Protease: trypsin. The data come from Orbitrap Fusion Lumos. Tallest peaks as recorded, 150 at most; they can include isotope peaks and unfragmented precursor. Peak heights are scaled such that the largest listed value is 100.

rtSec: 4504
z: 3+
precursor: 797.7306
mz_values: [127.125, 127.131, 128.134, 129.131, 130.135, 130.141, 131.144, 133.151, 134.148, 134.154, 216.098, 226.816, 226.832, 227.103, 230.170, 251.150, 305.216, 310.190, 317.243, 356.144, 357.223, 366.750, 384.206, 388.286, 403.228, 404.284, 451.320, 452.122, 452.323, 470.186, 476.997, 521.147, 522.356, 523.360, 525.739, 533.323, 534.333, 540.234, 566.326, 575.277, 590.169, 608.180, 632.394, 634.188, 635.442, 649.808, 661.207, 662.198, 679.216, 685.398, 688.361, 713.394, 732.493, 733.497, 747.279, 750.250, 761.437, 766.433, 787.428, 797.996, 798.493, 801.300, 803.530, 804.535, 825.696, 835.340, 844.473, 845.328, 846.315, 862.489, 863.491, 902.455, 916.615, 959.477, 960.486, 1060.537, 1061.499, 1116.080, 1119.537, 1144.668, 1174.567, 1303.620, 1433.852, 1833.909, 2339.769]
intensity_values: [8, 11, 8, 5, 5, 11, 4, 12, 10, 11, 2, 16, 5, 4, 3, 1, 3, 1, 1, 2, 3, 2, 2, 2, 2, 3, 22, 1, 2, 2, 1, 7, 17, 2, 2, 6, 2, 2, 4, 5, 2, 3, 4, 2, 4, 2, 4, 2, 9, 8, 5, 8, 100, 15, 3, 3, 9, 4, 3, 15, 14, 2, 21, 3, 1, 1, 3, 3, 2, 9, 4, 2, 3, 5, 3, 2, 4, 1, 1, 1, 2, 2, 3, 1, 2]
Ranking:
1. [TMTpro]-VEVETPEENTGDVIGDLS[Formyl]R, probability 85%
2. none of these, probability 15%
Chemical formula: C94[13C]7H164N24[15N]2O40 | Precursor error: -3.1 ppm | Observed mass: 2390.170 Da | Residues the ladder does not order: P6-E7, G15-D16, L17-R19
Fragment assignments:
403.228	y3 +LS[Formyl]R
575.277	y5 +GD
688.361	y6 +I
787.428	y7 +V
902.455	y8 +D
959.477	y9 +G
1060.537	y10 +T
1174.567	y11 +N
1303.620	y12 +E
404.284	b1 +[TMTpro]-V
533.323	b2 +E
632.394	b3 +V
761.437	b4 +E
862.489	b5 +T
844.473	b5-H2O
305.216	tag ion
127.125	tag reporter
127.131	tag reporter
128.134	tag reporter
129.131	tag reporter
130.135	tag reporter
130.141	tag reporter
131.144	tag reporter
133.151	tag reporter
134.148	tag reporter
134.154	tag reporter
863.491	b5 isotope
960.486	y9 isotope